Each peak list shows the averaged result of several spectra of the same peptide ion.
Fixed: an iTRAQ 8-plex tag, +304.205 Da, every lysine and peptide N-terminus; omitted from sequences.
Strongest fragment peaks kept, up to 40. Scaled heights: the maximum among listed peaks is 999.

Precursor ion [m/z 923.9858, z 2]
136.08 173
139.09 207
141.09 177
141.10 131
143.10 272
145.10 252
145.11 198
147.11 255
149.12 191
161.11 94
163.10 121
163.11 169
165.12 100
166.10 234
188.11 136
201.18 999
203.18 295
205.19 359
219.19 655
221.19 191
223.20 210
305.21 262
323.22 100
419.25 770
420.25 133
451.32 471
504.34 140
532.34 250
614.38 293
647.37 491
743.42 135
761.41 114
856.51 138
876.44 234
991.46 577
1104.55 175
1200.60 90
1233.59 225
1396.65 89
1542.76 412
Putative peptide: NLDNDDIEYK - confident, 99%
Formula: C66[13C]14H127N19[15N]2O28; Matched intensity: 44%; Protein: Proline--tRNA ligase (proS, P16659); Protein's organism: Escherichia coli; Order taken from the database: none
Fragment matches:
136.08 173 Imm-Y
139.09 207 ?
141.09 177 ?
141.10 131 ?
143.10 272 ?
145.10 252 ?
145.11 198 ?
147.11 255 ?
149.12 191 ?
161.11 94 ?
163.10 121 ?
163.11 169 ?
165.12 100 ?
166.10 234 ?
188.11 136 ?
201.18 999 ?
203.18 295 ?
205.19 359 ?
219.19 655 ?
221.19 191 ?
223.20 210 ?
305.21 262 tag ion
323.22 100 ?
419.25 770 b1+
420.25 133 ?
451.32 471 y1+
504.34 140 a2+
532.34 250 b2+
614.38 293 y2+
647.37 491 b3+
743.42 135 y3+
761.41 114 b4+
856.51 138 y4+
876.44 234 b5+
991.46 577 b6+
1104.55 175 b7+
1200.60 90 y7+
1233.59 225 b8+
1396.65 89 b9+
1542.76 412 ?

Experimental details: The sample comes from Escherichia coli. Fragmentation used: HCD.